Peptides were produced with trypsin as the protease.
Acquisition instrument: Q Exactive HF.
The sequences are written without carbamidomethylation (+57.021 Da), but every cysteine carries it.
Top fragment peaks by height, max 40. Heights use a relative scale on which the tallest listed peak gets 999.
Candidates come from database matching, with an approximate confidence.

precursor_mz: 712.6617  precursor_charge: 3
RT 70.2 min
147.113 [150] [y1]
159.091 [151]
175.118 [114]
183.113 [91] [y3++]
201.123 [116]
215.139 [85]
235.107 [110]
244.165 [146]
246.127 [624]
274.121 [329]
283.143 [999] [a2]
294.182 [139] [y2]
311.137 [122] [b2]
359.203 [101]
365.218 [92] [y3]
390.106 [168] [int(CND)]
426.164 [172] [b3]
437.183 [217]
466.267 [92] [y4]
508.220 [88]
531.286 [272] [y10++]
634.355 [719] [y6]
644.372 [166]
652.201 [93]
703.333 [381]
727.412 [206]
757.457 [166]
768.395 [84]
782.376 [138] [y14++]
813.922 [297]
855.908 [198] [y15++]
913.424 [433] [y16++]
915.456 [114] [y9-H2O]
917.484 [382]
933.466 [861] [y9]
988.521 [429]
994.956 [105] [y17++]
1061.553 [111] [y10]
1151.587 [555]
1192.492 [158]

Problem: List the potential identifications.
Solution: FYDFCNDLKPSDPATAFK
Probability: 99%
Another precursor seems to contribute: CLYACLLTASPR [z=2] - y1 175.118, b2 274.121, y3 359.203, b3 437.183, b4 508.220, y6 644.372, y7 757.457, y8 917.484, y9 988.521, y10 1151.587